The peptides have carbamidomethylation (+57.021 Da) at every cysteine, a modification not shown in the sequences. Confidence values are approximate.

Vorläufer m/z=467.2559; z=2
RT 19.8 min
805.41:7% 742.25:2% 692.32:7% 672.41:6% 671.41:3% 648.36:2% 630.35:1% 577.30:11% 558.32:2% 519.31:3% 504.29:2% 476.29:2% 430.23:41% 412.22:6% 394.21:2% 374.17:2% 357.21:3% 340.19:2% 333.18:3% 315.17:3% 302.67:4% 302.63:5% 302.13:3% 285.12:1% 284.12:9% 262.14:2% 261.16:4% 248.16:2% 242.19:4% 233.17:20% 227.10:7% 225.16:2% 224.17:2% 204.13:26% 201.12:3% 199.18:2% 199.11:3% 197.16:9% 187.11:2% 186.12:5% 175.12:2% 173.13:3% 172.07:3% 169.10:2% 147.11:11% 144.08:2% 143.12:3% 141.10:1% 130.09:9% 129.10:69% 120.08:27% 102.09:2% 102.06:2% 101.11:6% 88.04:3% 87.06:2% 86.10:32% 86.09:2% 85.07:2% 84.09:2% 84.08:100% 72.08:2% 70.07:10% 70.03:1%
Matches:
* KLDFPEGK	0.99
PTMs: none
Chemical formula: C43H68N10O13
Calculated mass: 932.4967 Da
From protein: Glucose-6-phosphate isomerase (PGI, A7LKP5)
Measured neutral mass: 932.497 Da
Order not shown by the fragments: none
Ion assignments: {"70.07": "Imm-P", "84.08": "Imm-K-NH3", "86.10": "Imm-L/I", "88.04": "Imm-D", "101.11": "a1", "102.06": "Imm-E", "120.08": "Imm-F", "129.10": "y1-H2O", "130.09": "y1-NH3", "147.11": "y1", "186.12": "y2-H2O", "187.11": "y2-NH3", "199.11": "internal-PE-CO", "204.13": "y2", "224.17": "b2-H2O", "225.16": "b2-NH3", "227.10": "internal-PE", "242.19": "b2", "284.12": "internal-PEG", "315.17": "y3-H2O", "333.18": "y3", "340.19": "b3-NH3", "357.21": "b3", "374.17": "internal-FPE", "394.21": "b7++", "412.22": "y4-H2O", "430.23": "y4", "476.29": "a4", "504.29": "b4", "577.30": "y5", "692.32": "y6", "805.41": "y7"}

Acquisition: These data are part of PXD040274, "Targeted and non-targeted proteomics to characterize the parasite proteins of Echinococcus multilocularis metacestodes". This one is from Echinococcus multilocularis. Vesicle tissue lysed in 8 M urea, reduced, alkylated, short SDS-PAGE, lane cut into five slices, in-gel trypsin digestion; nanoLC C18 40-min gradient on Q Exactive, data-dependent top-10 label-free acquisition. Proteolysis: trypsin. The fragmentation method was HCD.